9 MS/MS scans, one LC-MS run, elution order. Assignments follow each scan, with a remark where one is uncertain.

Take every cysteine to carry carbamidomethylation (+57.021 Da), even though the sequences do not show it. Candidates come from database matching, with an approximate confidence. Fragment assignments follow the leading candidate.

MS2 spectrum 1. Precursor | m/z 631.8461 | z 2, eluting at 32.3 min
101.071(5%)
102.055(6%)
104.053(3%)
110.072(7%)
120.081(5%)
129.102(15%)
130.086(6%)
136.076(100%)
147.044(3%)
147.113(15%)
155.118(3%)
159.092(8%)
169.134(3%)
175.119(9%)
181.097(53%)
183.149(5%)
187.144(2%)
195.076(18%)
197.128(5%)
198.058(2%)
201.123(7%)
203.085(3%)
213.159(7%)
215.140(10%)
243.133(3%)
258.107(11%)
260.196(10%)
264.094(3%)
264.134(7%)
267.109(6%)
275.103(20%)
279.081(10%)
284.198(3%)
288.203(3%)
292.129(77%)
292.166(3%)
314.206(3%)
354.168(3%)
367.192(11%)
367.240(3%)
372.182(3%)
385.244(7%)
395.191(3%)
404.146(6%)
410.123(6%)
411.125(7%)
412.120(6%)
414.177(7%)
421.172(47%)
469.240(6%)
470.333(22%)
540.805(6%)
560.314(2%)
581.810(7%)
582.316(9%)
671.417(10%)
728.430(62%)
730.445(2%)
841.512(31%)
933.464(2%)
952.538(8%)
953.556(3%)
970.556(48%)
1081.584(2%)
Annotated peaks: immonium Q = 101.071, immonium E = 102.055, y1-18 = 129.102, y1-17 = 130.086, immonium Y = 136.076, y1 = 147.113, int EI-28 = 215.140, int EI = 243.133, int QE = 258.107, y2 = 260.196, a2 = 264.134, b2-17 = 275.103, b2 = 292.129, b3-17 = 404.146, b3 = 421.172, y4 = 470.333, y11-18(2+) = 540.805, y8 = 728.430, y9 = 841.512, y10-18 = 952.538, y10 = 970.556, y11-17 = 1081.584
Candidates:
#1 YQEIGGGSPILK with an M+1 precursor - 0.99
Cleavages seen: 6 of 11 | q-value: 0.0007 | Measured neutral mass: 1261.678 Da (M+1 peak)

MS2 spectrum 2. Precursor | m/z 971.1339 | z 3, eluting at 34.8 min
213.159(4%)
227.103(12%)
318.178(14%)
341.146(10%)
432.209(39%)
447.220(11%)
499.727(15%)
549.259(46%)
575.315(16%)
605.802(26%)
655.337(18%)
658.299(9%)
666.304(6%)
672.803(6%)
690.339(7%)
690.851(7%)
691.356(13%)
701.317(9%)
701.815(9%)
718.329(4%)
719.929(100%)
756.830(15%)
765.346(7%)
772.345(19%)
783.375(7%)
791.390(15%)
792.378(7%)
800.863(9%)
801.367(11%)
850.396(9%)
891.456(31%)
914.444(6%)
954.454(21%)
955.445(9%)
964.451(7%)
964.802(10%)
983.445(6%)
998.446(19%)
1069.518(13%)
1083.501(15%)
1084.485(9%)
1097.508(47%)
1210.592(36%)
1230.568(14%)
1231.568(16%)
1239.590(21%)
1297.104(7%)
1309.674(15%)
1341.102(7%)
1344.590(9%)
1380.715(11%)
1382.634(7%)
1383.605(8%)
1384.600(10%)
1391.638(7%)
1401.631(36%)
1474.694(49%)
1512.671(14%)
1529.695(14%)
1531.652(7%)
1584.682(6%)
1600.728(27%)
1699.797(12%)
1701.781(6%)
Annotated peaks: int VI = 213.159, int PE = 227.103, y3 = 318.178, int PEN = 341.146, b4 = 432.209, y4 = 447.220, b9(2+) = 499.727, b10(2+) = 549.259, y5 = 575.315, b11(2+) = 605.802, b12(2+) = 655.337, b6 = 658.299, y11(2+) = 672.803, y6 = 690.339, b13(2+) = 690.851, b13(2+)+i = 691.356, y12(2+) = 701.317, y12(2+)+i = 701.815, y13-17(2+) = 756.830, y13(2+) = 765.346, b7 = 772.345, y7 = 791.390, y14(2+) = 800.863, y14(2+)+i = 801.367, y15(2+) = 850.396, y8 = 954.454, precursor-18(3+) = 964.451, precursor-17(3+) = 964.802, b9 = 998.446, y19(2+) = 1069.518, y9 = 1083.501, b10 = 1097.508, b11 = 1210.592, y10 = 1230.568, y10+i = 1231.568, y22(2+) = 1239.590, y23(2+) = 1297.104, b12 = 1309.674, y11 = 1344.590, b13 = 1380.715, y25-17(2+) = 1382.634, y12-18 = 1383.605, y12-17 = 1384.600, y12 = 1401.631, y13-17 = 1512.671, y13 = 1529.695, y14 = 1600.728, y15 = 1699.797
Candidates:
#1 KTSDPENPEVIVAQGNFEYTDKEGNK with an M+2 precursor - 0.99
Cleavages seen: 19 of 25 | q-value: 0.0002 | Measured neutral mass: 2910.380 Da (M+2 peak)

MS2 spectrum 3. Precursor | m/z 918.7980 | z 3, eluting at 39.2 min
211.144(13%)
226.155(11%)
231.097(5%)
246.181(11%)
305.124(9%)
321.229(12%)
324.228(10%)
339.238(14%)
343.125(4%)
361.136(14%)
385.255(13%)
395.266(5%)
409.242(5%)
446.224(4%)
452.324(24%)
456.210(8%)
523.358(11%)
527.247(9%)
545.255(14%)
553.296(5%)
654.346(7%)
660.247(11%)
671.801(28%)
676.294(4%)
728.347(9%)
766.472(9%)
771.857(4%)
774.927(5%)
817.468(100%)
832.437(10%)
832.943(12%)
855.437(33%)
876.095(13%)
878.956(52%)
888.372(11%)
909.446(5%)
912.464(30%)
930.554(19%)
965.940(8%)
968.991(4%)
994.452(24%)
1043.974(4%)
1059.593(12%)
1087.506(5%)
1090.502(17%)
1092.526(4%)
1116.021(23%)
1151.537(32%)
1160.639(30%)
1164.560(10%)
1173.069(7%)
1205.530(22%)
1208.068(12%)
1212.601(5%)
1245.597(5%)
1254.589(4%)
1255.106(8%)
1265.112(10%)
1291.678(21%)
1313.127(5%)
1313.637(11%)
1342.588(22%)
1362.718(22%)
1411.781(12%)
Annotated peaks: int PL = 211.144, b2 = 226.155, y2 = 246.181, b3-18 = 321.229, int PLI = 324.228, b3 = 339.238, int PLIA = 395.266, y3 = 409.242, b4 = 452.324, b5 = 523.358, y5 = 553.296, y6 = 654.346, y12(2+) = 671.801, y13(2+) = 728.347, b8 = 766.472, y14(2+) = 771.857, b16(2+) = 774.927, b17(2+) = 832.437, b17(2+)+i = 832.943, precursor-18(3+) = 912.464, y18(2+) = 965.940, b20(2+) = 968.991, y19(2+) = 994.452, y20(2+) = 1043.974, y21(2+) = 1087.506, y10 = 1090.502, b22-17(2+) = 1092.526, y22(2+) = 1116.021, y23(2+) = 1151.537, b24-17(2+) = 1164.560, b24(2+) = 1173.069, y11 = 1205.530, y24(2+) = 1208.068, b25-18(2+) = 1245.597, b25(2+) = 1254.589, y26(2+) = 1313.127, y26(2+)+i = 1313.637, y12 = 1342.588, b15 = 1411.781
Candidates:
#1 KPLIAGSVGPYGASLHDGSEYTGSYVK with an M+1 precursor - 0.99
Cleavages seen: 19 of 26 | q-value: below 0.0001 | Measured neutral mass: 2753.372 Da (M+1 peak)

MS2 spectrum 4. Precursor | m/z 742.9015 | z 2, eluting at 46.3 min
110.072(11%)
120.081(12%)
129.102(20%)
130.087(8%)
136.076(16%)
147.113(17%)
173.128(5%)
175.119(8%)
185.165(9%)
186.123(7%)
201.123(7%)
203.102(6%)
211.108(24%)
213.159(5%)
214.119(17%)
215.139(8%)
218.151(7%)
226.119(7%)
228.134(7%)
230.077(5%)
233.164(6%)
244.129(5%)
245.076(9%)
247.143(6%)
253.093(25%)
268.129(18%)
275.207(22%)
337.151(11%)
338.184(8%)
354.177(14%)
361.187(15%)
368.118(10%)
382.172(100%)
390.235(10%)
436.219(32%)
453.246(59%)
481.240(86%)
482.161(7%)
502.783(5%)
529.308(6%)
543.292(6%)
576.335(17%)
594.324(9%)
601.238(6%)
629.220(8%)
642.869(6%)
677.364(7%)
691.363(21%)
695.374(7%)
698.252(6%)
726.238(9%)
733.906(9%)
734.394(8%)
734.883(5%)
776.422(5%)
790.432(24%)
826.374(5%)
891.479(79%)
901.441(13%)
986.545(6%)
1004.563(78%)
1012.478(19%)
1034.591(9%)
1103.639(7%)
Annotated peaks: y1-18 = 129.102, y1-17 = 130.087, y1 = 147.113, int TV-28 = 173.128, int VL-28 = 185.165, int NV-28 = 186.123, int TV = 201.123, b2 = 211.108, int VL = 213.159, int NV = 214.119, int LT = 215.139, int DK = 244.129, b3 = 268.129, y2 = 275.207, a4 = 354.177, b4 = 382.172, y3 = 390.235, a5 = 453.246, b5 = 481.240, y9(2+) = 502.783, y5 = 576.335, b6 = 594.324, b7-18 = 677.364, y6 = 691.363, b7 = 695.374, precursor-17(2+) = 734.394, b8-18 = 776.422, y7 = 790.432, y8 = 891.479, y9-18 = 986.545, y9 = 1004.563, y10 = 1103.639
Candidates:
#1 LN(-nh3)GNVLTVDSVDKK - 0.55
#2 LNGN(-nh3)VLTVDSVDKK - 0.15
Localization is not certain.
Measured neutral mass: 1483.788 Da

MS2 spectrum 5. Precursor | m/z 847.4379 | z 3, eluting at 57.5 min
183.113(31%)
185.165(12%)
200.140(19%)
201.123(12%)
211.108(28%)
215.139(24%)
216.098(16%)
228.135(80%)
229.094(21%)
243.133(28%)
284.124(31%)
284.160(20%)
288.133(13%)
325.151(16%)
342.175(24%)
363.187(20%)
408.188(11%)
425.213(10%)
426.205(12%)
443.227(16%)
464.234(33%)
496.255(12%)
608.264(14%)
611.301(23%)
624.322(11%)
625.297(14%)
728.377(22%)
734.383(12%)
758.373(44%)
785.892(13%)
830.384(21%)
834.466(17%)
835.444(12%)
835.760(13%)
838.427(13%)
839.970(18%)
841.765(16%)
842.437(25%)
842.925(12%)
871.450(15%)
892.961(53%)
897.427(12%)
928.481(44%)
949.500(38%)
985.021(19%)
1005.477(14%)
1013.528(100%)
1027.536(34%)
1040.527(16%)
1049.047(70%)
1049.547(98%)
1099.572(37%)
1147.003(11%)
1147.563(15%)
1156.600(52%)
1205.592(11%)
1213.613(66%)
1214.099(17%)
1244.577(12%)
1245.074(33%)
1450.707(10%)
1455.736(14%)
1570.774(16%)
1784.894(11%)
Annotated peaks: a2 = 200.140, b2-17 = 211.108, int IT = 215.139, int NT = 216.098, b2 = 228.135, int NN = 229.094, b3-17 = 325.151, b3 = 342.175, y3 = 363.187, b4-18 = 425.213, b4-17 = 426.205, b4 = 443.227, y4 = 464.234, b5-18 = 496.255, y5 = 611.301, b7-17 = 625.297, y13(2+) = 728.377, y6 = 758.373, y14(2+) = 785.892, y15(2+) = 842.437, y7 = 871.450, y16(2+) = 892.961, y8 = 928.481, y17(2+) = 949.500, y18(2+) = 985.021, y19(2+) = 1013.528, y9 = 1027.536, y20-17(2+) = 1040.527, y20(2+) = 1049.047, y20(2+)+i = 1049.547, y21(2+) = 1099.572, y10 = 1156.600, y11 = 1213.613, y13 = 1455.736, y14 = 1570.774, y16 = 1784.894
Candidates:
#1 LNNTAGAITLDNKGEVGIFFTSEK with an M+1 precursor - 0.99
Cleavages seen: 19 of 23 | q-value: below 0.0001 | Measured neutral mass: 2539.292 Da (M+1 peak)

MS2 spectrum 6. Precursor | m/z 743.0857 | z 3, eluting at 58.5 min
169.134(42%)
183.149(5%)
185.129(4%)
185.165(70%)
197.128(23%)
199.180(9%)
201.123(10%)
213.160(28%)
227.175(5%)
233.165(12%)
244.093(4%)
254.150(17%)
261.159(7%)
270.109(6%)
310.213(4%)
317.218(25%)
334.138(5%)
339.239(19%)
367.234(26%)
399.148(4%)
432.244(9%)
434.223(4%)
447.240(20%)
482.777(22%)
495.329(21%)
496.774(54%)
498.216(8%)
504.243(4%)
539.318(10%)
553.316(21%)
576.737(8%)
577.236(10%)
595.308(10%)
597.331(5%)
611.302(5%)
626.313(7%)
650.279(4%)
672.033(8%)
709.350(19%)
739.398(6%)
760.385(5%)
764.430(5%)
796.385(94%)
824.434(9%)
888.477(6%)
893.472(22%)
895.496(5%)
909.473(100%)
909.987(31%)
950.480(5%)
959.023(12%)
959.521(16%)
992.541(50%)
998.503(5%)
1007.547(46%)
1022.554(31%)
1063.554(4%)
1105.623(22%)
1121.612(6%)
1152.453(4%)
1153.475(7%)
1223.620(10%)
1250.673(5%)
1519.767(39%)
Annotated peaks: int PV-28 = 169.134, a2 = 185.165, int PV = 197.128, int IL-28 = 199.180, int LS = 201.123, b2 = 213.160, int IL = 227.175, int PVG = 254.150, int PGD = 270.109, b3 = 310.213, y3 = 317.218, int LKP = 339.239, int IPVG = 367.234, int PGDE = 399.148, y4 = 432.244, int PVGLK = 495.329, int PGDEV = 498.216, b11(2+) = 553.316, y5 = 595.308, int PGDEVI = 611.302, y19(3+) = 672.033, y6 = 709.350, y14(2+) = 760.385, y7 = 796.385, y15(2+) = 824.434, y8 = 909.473, y18(2+) = 959.023, y18(2+)+i = 959.521, y19(2+) = 1007.547, y9 = 1022.554, b11 = 1105.623, y10 = 1121.612, y11 = 1250.673, y14 = 1519.767
Candidates:
#1 VIPVGLKPGDEVILSNYDGIK with an M+1 precursor - 0.99
Cleavages seen: 13 of 20 | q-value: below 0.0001 | Measured neutral mass: 2226.235 Da (M+1 peak)

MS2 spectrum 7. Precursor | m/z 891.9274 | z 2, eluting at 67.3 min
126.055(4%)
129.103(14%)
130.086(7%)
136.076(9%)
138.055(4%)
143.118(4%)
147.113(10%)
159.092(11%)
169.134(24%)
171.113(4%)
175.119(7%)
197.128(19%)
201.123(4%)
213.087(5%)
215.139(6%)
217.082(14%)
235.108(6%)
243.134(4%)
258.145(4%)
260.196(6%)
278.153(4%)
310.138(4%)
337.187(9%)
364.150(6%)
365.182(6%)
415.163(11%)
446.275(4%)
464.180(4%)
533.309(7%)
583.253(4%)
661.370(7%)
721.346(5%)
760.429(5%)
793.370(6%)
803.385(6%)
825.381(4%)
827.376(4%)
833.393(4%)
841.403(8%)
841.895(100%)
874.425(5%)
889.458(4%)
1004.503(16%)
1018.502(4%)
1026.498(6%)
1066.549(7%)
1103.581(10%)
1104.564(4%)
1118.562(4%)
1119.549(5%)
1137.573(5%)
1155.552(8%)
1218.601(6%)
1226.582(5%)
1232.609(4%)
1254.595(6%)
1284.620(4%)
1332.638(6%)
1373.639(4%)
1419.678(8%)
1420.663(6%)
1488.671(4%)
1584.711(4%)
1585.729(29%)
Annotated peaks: y1-18 = 129.103, y1-17 = 130.086, y1 = 147.113, a2 = 169.134, b2 = 197.128, y2-18 = 258.145, y4 = 583.253, y6 = 825.381, y13 = 1584.711
Candidates:
#1 VPPDFAETVELCFEK with an M+2 precursor - 0.80
Measured neutral mass: 1781.840 Da (M+2 peak)

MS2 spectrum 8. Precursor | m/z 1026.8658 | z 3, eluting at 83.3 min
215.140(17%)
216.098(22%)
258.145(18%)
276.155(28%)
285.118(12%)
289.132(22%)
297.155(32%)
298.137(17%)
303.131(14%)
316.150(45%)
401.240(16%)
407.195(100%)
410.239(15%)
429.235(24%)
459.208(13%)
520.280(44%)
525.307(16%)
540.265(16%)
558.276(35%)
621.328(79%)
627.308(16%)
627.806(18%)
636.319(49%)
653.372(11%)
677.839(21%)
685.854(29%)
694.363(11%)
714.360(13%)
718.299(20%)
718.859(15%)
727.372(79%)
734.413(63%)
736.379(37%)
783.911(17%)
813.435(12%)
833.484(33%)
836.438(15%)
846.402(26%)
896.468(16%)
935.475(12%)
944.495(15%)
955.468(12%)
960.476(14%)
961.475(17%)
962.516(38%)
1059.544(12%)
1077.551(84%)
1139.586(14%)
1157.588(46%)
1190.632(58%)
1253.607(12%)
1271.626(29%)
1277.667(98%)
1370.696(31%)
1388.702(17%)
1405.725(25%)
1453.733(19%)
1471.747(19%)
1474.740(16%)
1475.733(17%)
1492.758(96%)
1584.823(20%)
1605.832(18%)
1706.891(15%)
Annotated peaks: int TI = 215.140, int SQ = 216.098, y2-18 = 258.145, y2 = 276.155, int SQS-18 = 285.118, int CK = 289.132, b3-18 = 298.137, int SQS = 303.131, b3 = 316.150, a4 = 401.240, y3 = 407.195, b4 = 429.235, int TDLE = 459.208, y4 = 520.280, int PTINV = 525.307, b5-18 = 540.265, b5 = 558.276, y5 = 621.328, b11-18(2+) = 627.308, b11-17(2+) = 627.806, b11(2+) = 636.319, b12(2+) = 685.854, y12-18(2+) = 694.363, b13-18(2+) = 727.372, y6 = 734.413, b13(2+) = 736.379, b14-18(2+) = 783.911, y7 = 833.484, b15(2+) = 836.438, b7 = 846.402, b17-17(2+) = 935.475, y8 = 962.516, y9-18 = 1059.544, y9 = 1077.551, b10-18 = 1139.586, b10 = 1157.588, y10 = 1190.632, b11 = 1271.626, y11 = 1277.667, b12 = 1370.696, y12-17 = 1388.702, y12 = 1405.725, b13-18 = 1453.733, b13 = 1471.747, y13-18 = 1474.740, y13-17 = 1475.733, y13 = 1492.758, b14 = 1584.823, y14 = 1605.832, y15 = 1706.891
Candidates:
#1 VTDLECKPTINVTISQSLDEVLTIMEK with an M+2 precursor - 0.99
Cleavages seen: 20 of 26 | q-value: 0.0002 | Measured neutral mass: 3077.576 Da (M+2 peak)

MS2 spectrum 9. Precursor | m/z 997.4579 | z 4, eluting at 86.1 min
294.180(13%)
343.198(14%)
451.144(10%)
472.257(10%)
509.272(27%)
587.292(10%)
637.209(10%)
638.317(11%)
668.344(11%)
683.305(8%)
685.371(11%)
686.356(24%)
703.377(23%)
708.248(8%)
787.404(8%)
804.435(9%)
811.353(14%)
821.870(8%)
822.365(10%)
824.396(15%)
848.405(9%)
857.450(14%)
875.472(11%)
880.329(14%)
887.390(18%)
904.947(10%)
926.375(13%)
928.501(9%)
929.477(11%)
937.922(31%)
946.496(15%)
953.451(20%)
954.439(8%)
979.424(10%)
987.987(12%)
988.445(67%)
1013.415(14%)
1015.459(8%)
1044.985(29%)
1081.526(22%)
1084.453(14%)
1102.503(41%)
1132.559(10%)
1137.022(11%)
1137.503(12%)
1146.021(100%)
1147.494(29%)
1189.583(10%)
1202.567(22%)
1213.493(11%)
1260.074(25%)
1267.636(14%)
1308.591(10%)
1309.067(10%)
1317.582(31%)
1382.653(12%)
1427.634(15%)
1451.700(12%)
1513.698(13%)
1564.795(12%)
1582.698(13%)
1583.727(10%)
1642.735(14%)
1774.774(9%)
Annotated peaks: y2 = 294.180, b4 = 343.198, int GYDD = 451.144, b5-18 = 472.257, y4 = 509.272, b6-17 = 587.292, y5 = 638.317, b7-18 = 685.371, b7-17 = 686.356, b7 = 703.377, b8-17 = 787.404, b8 = 804.435, y13(2+) = 821.870, y13(2+)+i = 822.365, y6 = 824.396, b9-18 = 857.450, b9 = 875.472, y14(2+) = 887.390, b10-18 = 928.501, b10-17 = 929.477, y15(2+) = 937.922, b10 = 946.496, y7 = 953.451, y16-18(2+) = 979.424, y16(2+) = 988.445, y17(2+) = 1044.985, y8 = 1081.526, y18(2+) = 1102.503, b12 = 1132.559, y19-18(2+) = 1137.022, y19-17(2+) = 1137.503, y19(2+) = 1146.021, b13 = 1189.583, y20(2+) = 1202.567, y21(2+) = 1260.074, y10 = 1267.636, y22-18(2+) = 1308.591, y22-17(2+) = 1309.067, y22(2+) = 1317.582, y11 = 1382.653, y24(2+) = 1427.634, y12 = 1513.698, b16 = 1582.698, y13 = 1642.735
Candidates:
#1 GLATFNVTAAGEGYDDLSDLTTMEMDSVKEWESQFK with an M+1 precursor - 0.99
Cleavages seen: 26 of 35 | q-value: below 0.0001 | Measured neutral mass: 3985.802 Da (M+1 peak)

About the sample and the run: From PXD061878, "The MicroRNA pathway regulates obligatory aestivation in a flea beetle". This one is from Psylliodes chrysocephalus. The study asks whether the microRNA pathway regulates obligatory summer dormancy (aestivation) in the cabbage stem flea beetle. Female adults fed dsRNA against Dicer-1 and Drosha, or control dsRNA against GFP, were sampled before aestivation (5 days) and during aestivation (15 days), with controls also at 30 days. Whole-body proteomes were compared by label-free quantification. Sample conditions: material: whole body, adult females (pool of 4). The enzyme used for digestion was trypsin. Which instrument and fragmentation? Q Exactive and HCD.